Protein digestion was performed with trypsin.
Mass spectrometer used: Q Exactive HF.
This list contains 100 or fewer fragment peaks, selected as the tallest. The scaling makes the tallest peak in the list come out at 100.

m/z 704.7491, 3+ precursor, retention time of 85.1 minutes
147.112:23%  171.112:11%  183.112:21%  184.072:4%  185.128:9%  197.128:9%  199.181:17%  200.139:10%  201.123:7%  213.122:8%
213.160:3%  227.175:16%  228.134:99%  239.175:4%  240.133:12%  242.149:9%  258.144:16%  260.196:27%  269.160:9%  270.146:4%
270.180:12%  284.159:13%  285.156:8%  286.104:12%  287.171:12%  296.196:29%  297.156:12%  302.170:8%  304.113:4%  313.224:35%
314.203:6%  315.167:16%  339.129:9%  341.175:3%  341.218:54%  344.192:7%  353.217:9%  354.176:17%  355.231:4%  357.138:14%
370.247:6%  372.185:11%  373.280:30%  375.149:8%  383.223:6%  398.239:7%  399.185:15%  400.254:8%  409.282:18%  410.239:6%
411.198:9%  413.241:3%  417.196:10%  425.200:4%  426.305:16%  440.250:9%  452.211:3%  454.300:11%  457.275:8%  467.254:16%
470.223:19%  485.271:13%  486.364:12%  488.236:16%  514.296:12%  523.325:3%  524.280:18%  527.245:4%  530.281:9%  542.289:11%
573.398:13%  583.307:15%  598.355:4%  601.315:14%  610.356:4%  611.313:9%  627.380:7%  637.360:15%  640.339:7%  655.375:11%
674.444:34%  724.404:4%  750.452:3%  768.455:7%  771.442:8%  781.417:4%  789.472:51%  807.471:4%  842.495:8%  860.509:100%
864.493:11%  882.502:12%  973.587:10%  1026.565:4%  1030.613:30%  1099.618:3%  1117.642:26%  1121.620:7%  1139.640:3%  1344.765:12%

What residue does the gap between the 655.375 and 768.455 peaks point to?
The distance between the peaks is 113.080, which fits the residue mass of leucine or isoleucine (L/I), 113.084.

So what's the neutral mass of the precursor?
Take the m/z, subtract 1.00728, multiply what remains by 3, and you get 2111.225 Da.

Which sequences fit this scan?
AGVLIGSGIGGLSGIADTSILLK
Conf.: almost certain, 99%

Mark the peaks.
y1 147.112
internal IG 171.112
internal LS-H2O 183.112
internal IA 185.128
internal LI-CO 199.181
a3 200.139
internal LS 201.123
internal VL 213.160
internal LI 227.175
b3 228.134
internal IGS-H2O 240.133
internal GIA 242.149
internal IGS 258.144
y2 260.196
internal GVL 270.180
internal TSI-H2O 284.159
internal GIGG 285.156
internal DTS-H2O 286.104
internal TSI 302.170
internal DTS 304.113
a4 313.224
internal IGSG 315.167
b4 341.218
y3 373.280
internal ADTS 375.149
internal DTSI 417.196
a5 426.305
b5 454.300
y4 486.364
y5 573.398
b7 598.355
a8 627.380
b8-H2O 637.360
b8 655.375
y6 674.444
b9-H2O 750.452
b9 768.455
y7 789.472
b10-H2O 807.471
y8-H2O 842.495
y8 860.509
b11-H2O 864.493
b11 882.502
y9 973.587
y10 1030.613
y11 1117.642
b14-H2O 1121.620
b14 1139.640
y14 1344.765